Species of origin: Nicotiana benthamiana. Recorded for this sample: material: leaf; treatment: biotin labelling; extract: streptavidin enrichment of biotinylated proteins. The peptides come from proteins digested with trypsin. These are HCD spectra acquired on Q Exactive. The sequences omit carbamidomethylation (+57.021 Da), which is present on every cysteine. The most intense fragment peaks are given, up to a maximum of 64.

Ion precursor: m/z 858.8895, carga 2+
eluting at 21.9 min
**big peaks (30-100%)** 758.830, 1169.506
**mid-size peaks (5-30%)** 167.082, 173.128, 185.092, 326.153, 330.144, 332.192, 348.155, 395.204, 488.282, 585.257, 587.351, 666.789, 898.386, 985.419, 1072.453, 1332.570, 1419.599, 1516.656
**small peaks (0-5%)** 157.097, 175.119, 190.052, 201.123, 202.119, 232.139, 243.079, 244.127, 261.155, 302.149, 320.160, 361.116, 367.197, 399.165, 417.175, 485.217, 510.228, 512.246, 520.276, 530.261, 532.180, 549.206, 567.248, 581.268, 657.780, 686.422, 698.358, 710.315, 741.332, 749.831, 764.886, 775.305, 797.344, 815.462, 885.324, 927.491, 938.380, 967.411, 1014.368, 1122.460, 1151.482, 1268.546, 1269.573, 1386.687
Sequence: SIPSYPSSTSEADYGR
Conf.: almost certain
Molecular formula: C73H109N19O29
Calculated monoisotopic mass: 1715.7639 Da
Share of listed intensity explained: 78%
Cleavages seen: 14 of 15
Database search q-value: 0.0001
Neutral mass: 1715.764 Da
Residues whose order the peaks leave open: S1-I2
Annotation:
int PS-CO	157.10
int PS-H2O	167.08
a2	173.13
y1	175.12
int PS	185.09
b2	201.12
y2	232.14
int PSY-H2O	330.14
int PSY	348.16
b4-H2O	367.20
y3	395.20
y4	510.23
b5-H2O	530.26
y5	581.27
y11 2+	585.26
y12-H2O 2+	657.78
y12 2+	666.79
y6	710.32
y14-H2O 2+	749.83
y14 2+	758.83
y7	797.34
y8	898.39
y9-H2O	967.41
y9	985.42
y10	1072.45
y11	1169.51
y12	1332.57
y13	1419.60
y14	1516.66